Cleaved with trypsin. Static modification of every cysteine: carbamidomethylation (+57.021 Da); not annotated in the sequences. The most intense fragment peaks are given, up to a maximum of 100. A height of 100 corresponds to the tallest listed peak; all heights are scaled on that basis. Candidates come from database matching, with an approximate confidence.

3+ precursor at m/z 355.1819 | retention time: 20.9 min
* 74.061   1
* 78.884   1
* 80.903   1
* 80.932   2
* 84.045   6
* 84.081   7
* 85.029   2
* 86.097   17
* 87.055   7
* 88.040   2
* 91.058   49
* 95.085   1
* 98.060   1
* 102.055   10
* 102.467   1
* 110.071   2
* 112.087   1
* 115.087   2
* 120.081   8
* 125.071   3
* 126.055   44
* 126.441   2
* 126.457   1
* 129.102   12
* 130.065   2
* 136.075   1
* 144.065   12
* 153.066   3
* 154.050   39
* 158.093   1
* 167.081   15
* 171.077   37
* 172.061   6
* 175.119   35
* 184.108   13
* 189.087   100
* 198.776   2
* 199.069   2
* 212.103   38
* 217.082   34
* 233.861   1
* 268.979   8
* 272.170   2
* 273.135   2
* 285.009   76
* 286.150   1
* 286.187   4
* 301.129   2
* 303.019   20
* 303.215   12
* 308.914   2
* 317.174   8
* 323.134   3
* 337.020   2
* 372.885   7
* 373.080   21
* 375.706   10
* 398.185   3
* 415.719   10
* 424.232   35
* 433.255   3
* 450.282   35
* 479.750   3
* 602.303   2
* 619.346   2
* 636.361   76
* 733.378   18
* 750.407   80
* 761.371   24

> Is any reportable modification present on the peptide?
Nope.

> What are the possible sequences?
SEPNWFKR
Chance of being right: 99%
Next best: none

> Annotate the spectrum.
189.087 is a2, 750.407 is y5, 636.361 is y4, 212.103 is PN internal, 424.232 is y6²⁺, 175.119 is y1, 450.282 is y3, 217.082 is b2, 733.378 is y5-NH3, 184.108 is PN-CO internal, 303.215 is y2, 102.055 is immonium E, 375.706 is y5²⁺, 415.719 is y6-NH3²⁺, 120.081 is immonium F, 87.055 is immonium N, 84.081 is immonium K-NH3, 84.045 is immonium E-H2O, 286.187 is y2-NH3, 433.255 is y3-NH3, 398.185 is PNW internal, 479.750 is y7-H2O²⁺, 301.129 is NW internal, 199.069 is b2-H2O, 273.135 is NW-CO internal, 112.087 is immonium R-NH3, 158.093 is y1-NH3

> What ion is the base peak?
For m/z 189.087, the assignment is a2: the first 2 residues (SE), charge 1+, minus CO.